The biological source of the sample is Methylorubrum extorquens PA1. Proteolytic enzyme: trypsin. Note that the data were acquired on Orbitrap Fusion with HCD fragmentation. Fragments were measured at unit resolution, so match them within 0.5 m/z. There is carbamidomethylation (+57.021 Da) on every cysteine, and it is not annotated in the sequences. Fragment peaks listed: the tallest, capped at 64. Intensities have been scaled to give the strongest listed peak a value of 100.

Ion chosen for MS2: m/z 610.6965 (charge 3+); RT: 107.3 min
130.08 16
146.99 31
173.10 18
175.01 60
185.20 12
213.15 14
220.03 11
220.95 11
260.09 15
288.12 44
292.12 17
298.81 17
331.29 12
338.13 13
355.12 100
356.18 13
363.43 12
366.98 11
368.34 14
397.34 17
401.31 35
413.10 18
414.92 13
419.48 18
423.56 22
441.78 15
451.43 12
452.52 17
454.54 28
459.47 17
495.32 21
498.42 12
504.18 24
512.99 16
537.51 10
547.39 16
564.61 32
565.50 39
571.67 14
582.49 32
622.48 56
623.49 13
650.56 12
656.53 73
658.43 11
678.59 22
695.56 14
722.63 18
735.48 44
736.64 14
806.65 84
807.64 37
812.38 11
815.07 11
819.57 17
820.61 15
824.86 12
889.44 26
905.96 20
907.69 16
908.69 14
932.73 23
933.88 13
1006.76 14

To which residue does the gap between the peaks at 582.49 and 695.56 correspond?
Observed 113.07, residue mass 113.08, matched to leucine or isoleucine (L/I).

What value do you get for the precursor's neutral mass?
Applying (m/z − 1.00728) × 3 yields 1829.068 Da.

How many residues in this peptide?
Length: 16 residues.

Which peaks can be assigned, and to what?
m/z 146.99: y1
m/z 331.29: y3
m/z 355.12: b3
m/z 356.18: b3 isotope
m/z 368.34: y6++
m/z 451.43: b4-H2O
m/z 454.54: b8-H2O++
m/z 459.47: y4
m/z 504.18: y9++ or b9-H2O++
m/z 512.99: b9++
m/z 565.50: b5-NH3
m/z 582.49: b5
m/z 622.48: y5
m/z 623.49: y5 isotope
m/z 695.56: b6
m/z 735.48: y6
m/z 736.64: y6 isotope
m/z 806.65: y7
m/z 807.64: y7 isotope
m/z 1006.76: y9

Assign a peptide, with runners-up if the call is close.
  QLLNLIETVALYQAIK	99%

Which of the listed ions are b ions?
b3, b5, b6 and b9.

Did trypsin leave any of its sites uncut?
The peptide contains none.

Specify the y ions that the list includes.
y1, y3, y4, y5, y6, y7 and y9.

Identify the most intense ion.
At m/z 355.12 the ion is b3, which denotes the first 3 residues (QLL), charge 1+.